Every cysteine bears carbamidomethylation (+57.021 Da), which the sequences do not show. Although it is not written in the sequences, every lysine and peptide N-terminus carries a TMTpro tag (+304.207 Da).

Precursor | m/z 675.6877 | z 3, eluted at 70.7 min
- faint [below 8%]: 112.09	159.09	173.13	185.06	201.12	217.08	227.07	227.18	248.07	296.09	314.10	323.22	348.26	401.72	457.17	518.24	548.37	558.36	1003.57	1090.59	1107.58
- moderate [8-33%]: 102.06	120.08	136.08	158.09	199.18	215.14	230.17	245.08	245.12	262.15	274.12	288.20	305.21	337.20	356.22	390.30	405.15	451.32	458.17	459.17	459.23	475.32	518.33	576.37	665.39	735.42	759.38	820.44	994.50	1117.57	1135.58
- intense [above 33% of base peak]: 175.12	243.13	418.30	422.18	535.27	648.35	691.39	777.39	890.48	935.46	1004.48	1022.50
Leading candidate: LGTDEDSLIEIICSR, 99%
Mods: only the fixed ones
Intensity explained: 84%
Backbone bonds with an ion: 14 of 14
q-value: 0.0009
Measured neutral mass: 2024.041 Da
Order not fixed by the main ion series: none
Peak labels:
m/z 777.39: y6
m/z 691.39: b4
m/z 648.35: y5
m/z 1004.48: b7-H2O
m/z 890.48: y7
m/z 535.27: y4
m/z 418.30: b1
m/z 1022.50: b7
m/z 935.46: b6
m/z 422.18: y3
m/z 243.13: IE internal
m/z 175.12: y1
m/z 475.32: b2
m/z 576.37: b3
m/z 102.06: immonium E
m/z 405.15: y3-NH3
m/z 215.14: IE-CO internal
m/z 245.08: DE internal
m/z 820.44: b5
m/z 262.15: y2
m/z 1135.58: b8
m/z 356.22: LIE internal
m/z 305.21: tag ion
m/z 158.09: y1-NH3
m/z 199.18: LI-CO internal
m/z 759.38: y6-H2O
m/z 390.30: a1
m/z 994.50: a7
m/z 1117.57: b8-H2O
m/z 245.12: y2-NH3
m/z 274.12: IC internal
m/z 201.12: SL internal
m/z 558.36: b3-H2O
m/z 1107.58: a8
m/z 227.18: LI internal
m/z 548.37: a3
m/z 217.08: TD internal
m/z 173.13: SL-CO internal
m/z 227.07: DE-H2O internal
m/z 518.24: y4-NH3
m/z 1090.59: y9
m/z 248.07: CS internal
m/z 112.09: immonium R-NH3

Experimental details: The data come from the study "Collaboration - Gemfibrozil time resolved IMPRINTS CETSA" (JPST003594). Sampled organism(s): Homo sapiens. Recorded for this sample: strain: PC3; fraction: 7. Proteins were digested with trypsin. The spectra come from Q Exactive, and fragmentation was by HCD.